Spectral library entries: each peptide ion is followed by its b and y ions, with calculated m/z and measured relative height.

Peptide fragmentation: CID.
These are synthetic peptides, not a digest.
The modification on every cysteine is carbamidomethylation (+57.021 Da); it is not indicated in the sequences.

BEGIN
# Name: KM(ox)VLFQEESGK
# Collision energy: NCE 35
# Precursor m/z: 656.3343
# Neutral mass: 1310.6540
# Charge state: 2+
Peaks
(204.134, 5) (y2)
(275.129, 1) (y5++)
(276.138, 10) (b2)
(291.166, 33) (y3)
(339.159, 1) (y6++)
(375.206, 8) (b3)
(382.212, 1) (b6++)
(412.693, 1) (y7++)
(420.209, 20) (y4)
(446.733, 1) (b7++)
(469.235, 1) (y8++)
(488.290, 18) (b4)
(511.255, 1) (b8++)
(549.251, 19) (y5)
(583.282, 4) (b10++)
(592.287, 28) (y10++)
(635.359, 19) (b5)
(677.310, 23) (y6)
(763.417, 8) (b6)
(824.378, 94) (y7)
(892.460, 16) (b7)
(937.463, 77) (y8)
(1021.502, 27) (b8)
(1036.531, 91) (y9)
(1108.534, 9) (b9)
(1165.556, 11) (b10)
(1183.566, 100) (y10)
END

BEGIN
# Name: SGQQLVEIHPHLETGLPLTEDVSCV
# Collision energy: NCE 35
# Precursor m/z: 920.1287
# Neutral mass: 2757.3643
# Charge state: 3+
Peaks
(273.119, 1) (b3)
(278.117, 2) (y2)
(365.149, 5) (y3)
(401.178, 1) (b4)
(464.217, 1) (y4)
(514.262, 3) (b5)
(545.288, 1) (b10++)
(579.244, 2) (y5)
(613.330, 3) (b6)
(670.359, 1) (b12++)
(708.287, 3) (y6)
(734.881, 3) (b13++)
(742.373, 2) (b7)
(785.405, 3) (b14++)
(809.335, 7) (y7)
(813.915, 5) (b15++)
(855.457, 3) (b8)
(870.457, 100) (b16++)
(883.935, 6) (y16++)
(922.419, 1) (y8)
(952.465, 2) (y17++)
(992.516, 3) (b9)
(1019.471, 37) (y9)
(1026.050, 6) (b19++)
(1132.555, 2) (y10)
(1189.577, 3) (y11)
(1226.628, 1) (b11)
(1243.633, 11) (y22++)
(1290.625, 1) (y12)
(1307.663, 1) (y23++)
(1339.712, 1) (b12)
(1419.667, 1) (y13)
(1468.754, 1) (b13)
(1532.751, 1) (y14)
(1569.802, 1) (b14)
(1626.823, 1) (b15)
(1669.810, 1) (y15)
(1739.907, 1) (b16)
(1766.863, 1) (y16)
END

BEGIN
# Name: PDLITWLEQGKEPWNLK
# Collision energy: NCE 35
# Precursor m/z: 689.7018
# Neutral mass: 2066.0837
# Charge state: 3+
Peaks
(213.087, 18) (b2)
(260.197, 2) (y2)
(326.171, 38) (b3)
(329.190, 1) (y5++)
(374.240, 3) (y3)
(439.255, 14) (b4)
(486.269, 4) (y8++)
(540.303, 6) (b5)
(550.298, 5) (y9++)
(560.319, 2) (y4)
(614.820, 9) (y10++)
(641.346, 2) (b11++)
(657.372, 28) (y5)
(671.362, 24) (y11++)
(705.867, 5) (b12++)
(726.382, 7) (b6)
(754.393, 1) (b13++)
(764.401, 59) (y12++)
(786.414, 10) (y6)
(814.925, 100) (y13++)
(839.466, 5) (b7)
(847.433, 1) (b14++)
(904.454, 18) (b15++)
(914.509, 3) (y7)
(968.509, 5) (b8)
(971.531, 9) (y8)
(1096.567, 2) (b9)
(1099.589, 4) (y9)
(1153.589, 1) (b10)
(1228.632, 3) (y10)
(1281.684, 1) (b11)
(1341.716, 1) (y11)
(1410.726, 1) (b12)
(1527.795, 1) (y12)
(1628.843, 1) (y13)
(1693.858, 1) (b14)
END